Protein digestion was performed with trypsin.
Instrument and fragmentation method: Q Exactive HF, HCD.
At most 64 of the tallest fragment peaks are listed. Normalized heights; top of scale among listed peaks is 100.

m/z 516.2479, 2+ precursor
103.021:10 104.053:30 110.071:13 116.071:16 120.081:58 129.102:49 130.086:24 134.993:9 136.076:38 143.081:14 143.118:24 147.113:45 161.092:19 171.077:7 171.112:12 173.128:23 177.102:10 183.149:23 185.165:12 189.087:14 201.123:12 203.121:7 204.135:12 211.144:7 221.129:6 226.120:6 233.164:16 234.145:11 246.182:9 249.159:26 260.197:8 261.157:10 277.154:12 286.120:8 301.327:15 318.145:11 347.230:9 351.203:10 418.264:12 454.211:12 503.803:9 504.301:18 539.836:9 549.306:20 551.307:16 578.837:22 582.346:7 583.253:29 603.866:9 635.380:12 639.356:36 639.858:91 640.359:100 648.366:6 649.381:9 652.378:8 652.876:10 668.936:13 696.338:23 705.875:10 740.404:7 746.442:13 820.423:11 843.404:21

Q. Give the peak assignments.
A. y1 (147.113); y2 (204.135); y3 (351.203); y4 (454.211); y5 (583.253); y6 (696.338); y7 (843.404); b2 (189.087); y1-H2O (129.102); y1-NH3 (130.086); b2-H2O (171.077); b3-H2O (318.145); a2 (161.092); Imm-F (120.081)

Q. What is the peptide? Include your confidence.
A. {"STFIECFGK": "confident"}

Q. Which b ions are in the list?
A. b2.

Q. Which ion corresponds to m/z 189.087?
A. Assignment for m/z 189.087: b2, i.e. the first 2 residues (ST), charge 1+.

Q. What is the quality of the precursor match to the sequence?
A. The calculated value is m/z 516.2470, and the resulting error is +1.8 ppm.